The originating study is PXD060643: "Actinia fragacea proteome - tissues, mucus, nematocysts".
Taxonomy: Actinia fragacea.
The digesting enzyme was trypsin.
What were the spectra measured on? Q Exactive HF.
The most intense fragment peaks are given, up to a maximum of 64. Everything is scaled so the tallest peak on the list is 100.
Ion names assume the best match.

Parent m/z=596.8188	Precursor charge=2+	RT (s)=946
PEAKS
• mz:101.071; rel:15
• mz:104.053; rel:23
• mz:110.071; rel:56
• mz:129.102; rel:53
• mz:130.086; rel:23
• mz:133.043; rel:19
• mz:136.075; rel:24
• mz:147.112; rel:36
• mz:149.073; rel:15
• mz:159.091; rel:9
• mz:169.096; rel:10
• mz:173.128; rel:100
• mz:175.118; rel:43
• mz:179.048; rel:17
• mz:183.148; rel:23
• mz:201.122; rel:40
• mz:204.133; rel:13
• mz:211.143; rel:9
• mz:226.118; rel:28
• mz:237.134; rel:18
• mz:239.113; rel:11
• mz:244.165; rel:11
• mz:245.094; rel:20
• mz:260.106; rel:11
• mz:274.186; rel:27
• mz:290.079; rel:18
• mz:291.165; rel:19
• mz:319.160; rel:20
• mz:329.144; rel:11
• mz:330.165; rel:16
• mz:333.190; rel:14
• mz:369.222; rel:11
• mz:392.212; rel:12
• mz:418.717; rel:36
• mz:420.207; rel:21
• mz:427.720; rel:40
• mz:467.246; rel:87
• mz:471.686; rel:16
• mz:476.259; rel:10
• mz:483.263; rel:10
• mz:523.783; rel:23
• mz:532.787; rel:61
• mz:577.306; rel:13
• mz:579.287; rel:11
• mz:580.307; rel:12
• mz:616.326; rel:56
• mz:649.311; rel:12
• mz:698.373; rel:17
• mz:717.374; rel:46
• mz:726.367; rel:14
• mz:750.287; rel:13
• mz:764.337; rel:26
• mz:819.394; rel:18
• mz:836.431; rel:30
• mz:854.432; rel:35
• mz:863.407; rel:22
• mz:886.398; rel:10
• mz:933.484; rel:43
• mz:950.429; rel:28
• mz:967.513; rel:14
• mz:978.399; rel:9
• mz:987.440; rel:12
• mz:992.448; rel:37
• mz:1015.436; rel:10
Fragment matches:
y10++ 532.79
y6+ 616.33
H immonium 110.07
y1-H2O+ 129.10
y7+ 717.37
y8++ 427.72
y1+ 147.11
y8-H2O++ 418.72
y8+ 854.43
b3+ 226.12
y1-NH3+ 130.09
y10-H2O++ 523.78
y4+ 420.21
y3+ 319.16
a2+ 101.07
y9+ 967.51
b6+ 577.31
b5+ 476.26
Plausible peptides:
1) GAPLHTPVTGDK (very high)
Formula: C52H85N15O17 | Monoisotopic mass: 1191.6248 Da | Matched intensity: 37% | Bonds covered: 8 of 11 | From protein: Electron transfer flavoprotein-ubiquinone oxidoreductase (LOC116286884, A0A6P8H0X8) | Location: 128-139 | Precursor neutral mass: 1191.623 Da | Order not shown by the fragments: G1-A2, P7-V8, G10-D11